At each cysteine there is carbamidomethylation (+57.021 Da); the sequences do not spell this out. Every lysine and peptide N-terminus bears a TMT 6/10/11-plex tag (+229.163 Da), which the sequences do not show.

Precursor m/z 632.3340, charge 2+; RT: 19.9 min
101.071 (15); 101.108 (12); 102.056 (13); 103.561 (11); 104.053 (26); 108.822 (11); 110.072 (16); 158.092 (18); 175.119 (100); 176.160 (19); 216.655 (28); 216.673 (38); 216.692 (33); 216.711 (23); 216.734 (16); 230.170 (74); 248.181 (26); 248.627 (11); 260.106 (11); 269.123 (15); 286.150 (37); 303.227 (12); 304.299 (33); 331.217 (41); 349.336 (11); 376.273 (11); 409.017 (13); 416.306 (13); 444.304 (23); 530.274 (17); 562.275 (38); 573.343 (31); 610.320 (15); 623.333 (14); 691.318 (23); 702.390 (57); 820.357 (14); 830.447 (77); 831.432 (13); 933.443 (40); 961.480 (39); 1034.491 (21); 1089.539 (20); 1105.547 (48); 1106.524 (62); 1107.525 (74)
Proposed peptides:
- TIEEQMQR - confident
Theoretical neutral mass: 1262.6492 Da; Explained intensity: 56%; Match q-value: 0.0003; From protein: Receptor-type tyrosine-protein phosphatase-like N (Ptprn, Q63259); Species: Rattus norvegicus; Measured neutral mass: 1262.653 Da; Residues the ladder does not order: none
Peak labels: 101.071 (imm. Q), 102.056 (imm. E), 104.053 (imm. M), 158.092 (y1-17), 175.119 (y1), 230.170 (cleaved tag), 260.106 (internal QM), 286.150 (y2-17), 303.227 (a1), 331.217 (b1), 416.306 (a2), 444.304 (b2), 562.275 (y4), 573.343 (b3), 623.333 (precursor-18^2), 691.318 (y5), 702.390 (b4), 820.357 (y6), 830.447 (b5), 933.443 (y7), 961.480 (b6), 1089.539 (b7)

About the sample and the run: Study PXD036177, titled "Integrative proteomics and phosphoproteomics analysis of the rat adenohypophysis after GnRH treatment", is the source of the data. The sample was prepared from Rattus norvegicus. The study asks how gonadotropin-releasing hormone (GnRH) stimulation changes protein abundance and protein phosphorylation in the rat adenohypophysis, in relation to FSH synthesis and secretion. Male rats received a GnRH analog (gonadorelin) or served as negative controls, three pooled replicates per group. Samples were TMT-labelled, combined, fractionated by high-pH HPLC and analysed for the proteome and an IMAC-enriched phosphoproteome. Sample details: material: adenohypophysis; multiplexed conditions: negative control and GnRH (gonadorelin) treated. Enzyme used for proteolysis: trypsin. MS instrument: Q Exactive HF | fragmentation: HCD.